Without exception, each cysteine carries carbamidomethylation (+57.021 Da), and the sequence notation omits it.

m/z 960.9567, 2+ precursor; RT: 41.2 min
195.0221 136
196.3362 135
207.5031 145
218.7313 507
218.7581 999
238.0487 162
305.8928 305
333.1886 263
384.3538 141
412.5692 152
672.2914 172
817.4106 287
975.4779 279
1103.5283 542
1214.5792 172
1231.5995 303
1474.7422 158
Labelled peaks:
m/z 333.1886: y3+
m/z 672.2914: b9-H2O+
m/z 817.4106: y9+
m/z 975.4779: y11+
m/z 1103.5283: y13+
m/z 1214.5792: y14-NH3+
m/z 1231.5995: y14+
m/z 1474.7422: y17+
Rank 1: AGSSSGSGVQGASAGGLAADASR [very likely]
Modified residues: none | Molecular formula: C74H125N27O33 | Theoretical neutral mass: 1919.8933 Da | Precursor mass error: +2.9 ppm | Backbone bonds with an ion: 6 of 22 | Protein: Filaggrin (Flg, P11088) | Location: 47-69 | Species: Mus musculus | Residues the ladder does not order: A1-G6, S7-V9, G11-A12, S13-A14, G15-D20, A21-R23

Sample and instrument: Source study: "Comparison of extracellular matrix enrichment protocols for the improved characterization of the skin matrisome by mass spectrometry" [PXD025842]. Sample species: Mus musculus. Sample details: material: back skin; extract: enzymatic decellularization (phospholipase A2). Proteins were digested with trypsin. Mass spectrometer: Q Exactive HF.